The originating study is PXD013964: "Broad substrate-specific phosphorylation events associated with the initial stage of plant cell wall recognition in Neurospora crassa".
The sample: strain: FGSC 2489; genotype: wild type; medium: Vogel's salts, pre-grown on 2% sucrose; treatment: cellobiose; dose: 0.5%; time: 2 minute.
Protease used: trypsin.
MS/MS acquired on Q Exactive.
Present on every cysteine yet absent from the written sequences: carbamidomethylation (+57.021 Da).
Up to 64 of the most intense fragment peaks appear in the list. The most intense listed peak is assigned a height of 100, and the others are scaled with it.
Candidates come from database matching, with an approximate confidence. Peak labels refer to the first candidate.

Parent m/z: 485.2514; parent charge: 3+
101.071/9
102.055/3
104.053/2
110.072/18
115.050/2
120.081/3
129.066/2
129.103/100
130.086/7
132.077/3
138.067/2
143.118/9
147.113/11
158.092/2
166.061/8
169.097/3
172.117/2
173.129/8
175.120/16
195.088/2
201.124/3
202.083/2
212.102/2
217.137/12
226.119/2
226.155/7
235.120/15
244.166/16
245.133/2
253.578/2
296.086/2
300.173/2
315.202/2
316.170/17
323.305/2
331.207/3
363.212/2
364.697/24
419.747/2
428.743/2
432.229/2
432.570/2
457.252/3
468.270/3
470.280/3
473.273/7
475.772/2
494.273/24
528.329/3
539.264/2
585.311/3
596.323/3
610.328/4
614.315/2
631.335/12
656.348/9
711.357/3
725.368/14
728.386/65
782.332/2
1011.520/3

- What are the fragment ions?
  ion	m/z
y(1) +K	147.113
y(2) +P	244.166
y(3) +A	315.202
y(5) +SA	473.273
y(6) +H	610.328
y(10)	1011.520
b(2) +IS	201.124
y(1)-H2O	129.103
y(1)-NH3	130.086
y(2)-H2O	226.155
a(2)	173.129
Imm-Q	101.071
Imm-H	110.072

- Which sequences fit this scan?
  {"ISNQSSNLHSAAPK": "near certain"}

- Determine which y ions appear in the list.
  y1, y2, y3, y5, y6 and y10.

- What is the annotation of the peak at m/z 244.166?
  m/z 244.166 is due to y(2), that is, the last 2 residues (PK), charge 1+.